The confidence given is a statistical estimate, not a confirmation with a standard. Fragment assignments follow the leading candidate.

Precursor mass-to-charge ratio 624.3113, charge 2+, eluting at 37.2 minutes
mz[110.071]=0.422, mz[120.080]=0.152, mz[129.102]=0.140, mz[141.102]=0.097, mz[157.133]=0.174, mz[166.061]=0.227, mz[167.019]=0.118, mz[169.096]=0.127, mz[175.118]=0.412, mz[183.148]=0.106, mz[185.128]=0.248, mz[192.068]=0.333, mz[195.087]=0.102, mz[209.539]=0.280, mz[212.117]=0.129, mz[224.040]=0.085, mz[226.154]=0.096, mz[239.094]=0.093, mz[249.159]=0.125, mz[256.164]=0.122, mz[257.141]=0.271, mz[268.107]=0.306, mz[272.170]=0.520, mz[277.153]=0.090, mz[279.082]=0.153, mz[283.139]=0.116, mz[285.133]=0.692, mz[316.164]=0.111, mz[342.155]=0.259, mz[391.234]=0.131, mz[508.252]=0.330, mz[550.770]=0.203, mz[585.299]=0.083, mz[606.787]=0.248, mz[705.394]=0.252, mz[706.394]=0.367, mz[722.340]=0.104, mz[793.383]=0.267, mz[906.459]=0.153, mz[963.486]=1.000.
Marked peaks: y1 175.12, y4 508.25, y6 722.34, y7 793.38, y8 906.46, y9 963.49, y10++ 550.77, b2 285.13, b3 342.16, a2 257.14, internal LA-CO 157.13, internal LA 185.13, internal HG 195.09, immonium H 110.07, immonium F 120.08
Peptide call: FHGLAVDAFDR (prob. 0.99)
Mods: none; Formula: C57H82N16O16; Monoisotopic mass: 1246.6095 Da; Mass error: -1.1 ppm; Matched intensity: 52%; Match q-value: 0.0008

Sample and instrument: Digestion protease: trypsin. Instrument | Q Exactive HF.